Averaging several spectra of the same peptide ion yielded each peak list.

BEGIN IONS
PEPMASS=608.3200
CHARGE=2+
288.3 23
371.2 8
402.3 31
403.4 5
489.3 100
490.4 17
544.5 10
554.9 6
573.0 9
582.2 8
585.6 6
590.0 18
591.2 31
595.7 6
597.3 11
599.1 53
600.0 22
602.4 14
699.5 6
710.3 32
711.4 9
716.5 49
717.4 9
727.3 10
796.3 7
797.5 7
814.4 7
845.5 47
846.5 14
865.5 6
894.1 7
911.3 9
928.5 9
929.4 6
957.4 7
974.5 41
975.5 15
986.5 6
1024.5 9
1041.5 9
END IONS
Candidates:
- AGIEENLSNLR: 99%
Modifications: none
Molecular formula: C50H86N16O19
Protein: Midasin (mdn1, O94248)
Location: 3524-3534
Organism: Schizosaccharomyces pombe
Order not shown by the fragments: none
Identified fragments:
y4	489.3
parent-H2O^2+	599.1
y6	716.5
y7	845.5
y8	974.5
y3	402.3
y2	288.3
y4 M+1	490.4
y8 M+1	975.5
y7 M+1	846.5
y5	602.4
b6-NH3	597.3
b7	727.3
y9^2+	544.5
b10-NH3	1024.5
b9	928.5
b10	1041.5
y10^2+	573.0
y6 M+1	717.4
b4	371.2
b8-H2O	796.3
b8	814.4
b9 M+1	929.4
y3 M+1	403.4

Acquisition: Material from Schizosaccharomyces pombe was analysed. Fragmentation used: CID. Fragment tolerance: 0.5 m/z.